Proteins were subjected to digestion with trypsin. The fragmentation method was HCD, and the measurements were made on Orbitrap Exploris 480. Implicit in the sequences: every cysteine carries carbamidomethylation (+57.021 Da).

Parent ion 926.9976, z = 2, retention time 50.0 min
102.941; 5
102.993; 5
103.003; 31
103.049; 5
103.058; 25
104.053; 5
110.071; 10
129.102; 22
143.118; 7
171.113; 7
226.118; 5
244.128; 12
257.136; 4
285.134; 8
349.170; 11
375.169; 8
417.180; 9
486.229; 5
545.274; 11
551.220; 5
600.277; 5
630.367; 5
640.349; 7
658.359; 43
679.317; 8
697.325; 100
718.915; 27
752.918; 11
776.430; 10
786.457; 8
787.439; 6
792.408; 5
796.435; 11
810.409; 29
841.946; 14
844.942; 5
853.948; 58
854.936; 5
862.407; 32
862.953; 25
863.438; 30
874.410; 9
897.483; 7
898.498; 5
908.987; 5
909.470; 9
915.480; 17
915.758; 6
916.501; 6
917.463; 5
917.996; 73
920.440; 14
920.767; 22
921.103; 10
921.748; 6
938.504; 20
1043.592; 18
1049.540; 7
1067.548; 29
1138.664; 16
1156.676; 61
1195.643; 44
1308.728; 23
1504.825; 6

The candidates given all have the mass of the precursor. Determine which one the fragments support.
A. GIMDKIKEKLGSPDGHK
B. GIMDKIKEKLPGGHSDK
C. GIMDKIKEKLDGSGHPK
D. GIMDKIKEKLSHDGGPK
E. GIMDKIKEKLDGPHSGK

B.

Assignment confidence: 0.99
Peak assignments: 697.325 = y7+; 917.996 = p-H2O++; 1156.676 = b10+; 853.948 = b16++; 1195.643 = y11+; 658.359 = b6+; 1067.548 = y10+; 810.409 = y8+; 718.915 = y13++; 1308.728 = y12+; 129.102 = y1-H2O+; 938.504 = y9+; 1043.592 = b9+; 1138.664 = b10-H2O+; 841.946 = y15++; 244.128 = y2-H2O+; 545.274 = b5+; 796.435 = b15++; 752.918 = b14++; 349.170 = y3+; 776.430 = y14++; 110.071 = immonium H; 417.180 = b4+; 375.169 = int(MDK); 679.317 = y7-H2O+; 786.457 = b7+; 640.349 = b6-H2O+; 143.118 = a2+; 1049.540 = y10-H2O+; 897.483 = b8-H2O+; 171.113 = b2+; 1504.825 = b14+; 551.220 = int(PGGHSD); 104.053 = immonium M; 898.498 = y16++; 486.229 = y4+; 600.277 = y6+; 844.942 = b16-H2O++; 630.367 = a6+